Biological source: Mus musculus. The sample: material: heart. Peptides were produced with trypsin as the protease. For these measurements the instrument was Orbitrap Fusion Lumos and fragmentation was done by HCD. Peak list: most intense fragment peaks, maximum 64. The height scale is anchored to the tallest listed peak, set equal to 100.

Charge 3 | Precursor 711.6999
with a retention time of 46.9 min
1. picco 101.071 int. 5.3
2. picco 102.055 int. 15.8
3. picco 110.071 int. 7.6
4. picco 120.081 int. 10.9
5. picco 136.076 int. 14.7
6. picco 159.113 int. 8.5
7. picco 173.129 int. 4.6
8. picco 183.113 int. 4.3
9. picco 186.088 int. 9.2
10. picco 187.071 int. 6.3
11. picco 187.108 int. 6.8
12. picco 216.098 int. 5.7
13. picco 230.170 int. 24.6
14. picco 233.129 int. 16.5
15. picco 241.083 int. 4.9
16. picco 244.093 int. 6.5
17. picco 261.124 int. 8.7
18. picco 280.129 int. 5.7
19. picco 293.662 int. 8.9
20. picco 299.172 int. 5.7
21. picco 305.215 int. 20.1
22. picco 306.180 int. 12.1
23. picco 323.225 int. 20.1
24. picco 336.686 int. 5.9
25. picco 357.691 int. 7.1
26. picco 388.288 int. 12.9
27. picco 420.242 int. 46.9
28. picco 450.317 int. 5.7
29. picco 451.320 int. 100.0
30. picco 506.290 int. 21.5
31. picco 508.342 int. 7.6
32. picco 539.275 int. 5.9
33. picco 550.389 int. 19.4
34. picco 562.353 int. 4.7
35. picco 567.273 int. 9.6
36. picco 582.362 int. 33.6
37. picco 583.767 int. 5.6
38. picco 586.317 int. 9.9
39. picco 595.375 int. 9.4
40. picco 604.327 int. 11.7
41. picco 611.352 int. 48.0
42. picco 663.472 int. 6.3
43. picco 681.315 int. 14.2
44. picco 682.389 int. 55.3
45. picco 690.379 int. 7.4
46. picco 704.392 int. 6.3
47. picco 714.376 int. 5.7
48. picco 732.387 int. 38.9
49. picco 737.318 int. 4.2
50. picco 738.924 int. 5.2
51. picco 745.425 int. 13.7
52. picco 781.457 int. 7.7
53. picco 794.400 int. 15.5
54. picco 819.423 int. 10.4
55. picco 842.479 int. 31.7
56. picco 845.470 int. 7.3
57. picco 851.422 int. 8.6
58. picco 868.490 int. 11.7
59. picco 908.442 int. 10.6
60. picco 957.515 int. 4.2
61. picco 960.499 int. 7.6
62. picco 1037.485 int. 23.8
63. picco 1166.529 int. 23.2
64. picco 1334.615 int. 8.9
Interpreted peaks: 451.320: y1 +K[+304.2071]; 611.352: y2 +C[+57.0215]; 306.180: y2^2; 682.389: y3 +A; 781.457: y4 +V; 868.490: y5 +S; 186.088: b2 +AN; 299.172: b3 +L; 567.273: b5 +MH; 681.315: b6 +N; 794.400: b7 +L; 851.422: b8 +G; 908.442: b9 +G; 1037.485: b10 +E; 1166.529: b11 +E; 583.767: b11^2; 1334.615: b13-18; 539.275: a5; 159.113: int. VS-28; 187.071: int. GE; 187.108: int. VS; 244.093: int. GGE; 102.055: imm(E); 110.071: imm(H); 305.215: cleaved tag
Rank 1: ANLMHNLGGEEVSVAC[+57.0215]K[+304.2071]
Match confidence: secure, 99%
Modifications: carbamidomethylation on C16 and a TMTpro tag on K17; Precursor mass error: +4.7 ppm; Backbone bonds with an ion: 14 of 16; Protein match: Alpha-2-HS-glycoprotein (Ahsg, P29699); Position in protein: 232-248; Species: Mus musculus; Order taken from the database: A1-N2, M4-H5